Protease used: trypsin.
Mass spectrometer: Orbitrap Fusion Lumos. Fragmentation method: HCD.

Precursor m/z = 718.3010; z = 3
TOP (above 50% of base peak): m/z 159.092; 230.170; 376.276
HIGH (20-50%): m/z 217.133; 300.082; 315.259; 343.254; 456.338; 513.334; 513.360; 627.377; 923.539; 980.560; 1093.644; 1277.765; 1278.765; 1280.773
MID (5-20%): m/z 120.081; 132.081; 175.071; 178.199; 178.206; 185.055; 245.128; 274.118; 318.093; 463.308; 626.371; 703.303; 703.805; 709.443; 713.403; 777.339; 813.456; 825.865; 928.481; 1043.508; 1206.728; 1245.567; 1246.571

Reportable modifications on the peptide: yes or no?
Yes. What should be reported: carbamidomethylation on C7 and a TMT 6/10/11-plex tag on K15.

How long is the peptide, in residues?
Number of residues: 15.

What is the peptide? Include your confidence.
DSDWPFC[Carbamidomethyl]SDDDWNHK[TMT6plex] (99%)

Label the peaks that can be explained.
Imm-F: 120.081
Imm-W: 159.092
a2: 175.071
b2-18: 185.055
cleaved tag: 230.170
b3-18: 300.082
b3: 318.093
y1: 376.276
y2: 513.334
y3: 627.377
y9^2: 703.303
y9^2 iso1: 703.805
y4: 813.456
y5: 928.481
y6: 1043.508
y8: 1245.567
y8 iso1: 1246.571

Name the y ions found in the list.
y1, y2, y3, y4, y5, y6, y8 and y9.

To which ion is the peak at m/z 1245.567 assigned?
m/z 1245.567 is assigned as y8, that is, the last 8 residues (SDDDWNHK), charge 1+.

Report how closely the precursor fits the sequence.
The error is +0.8 ppm, given a calculated m/z of 718.3005.

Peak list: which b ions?
b3.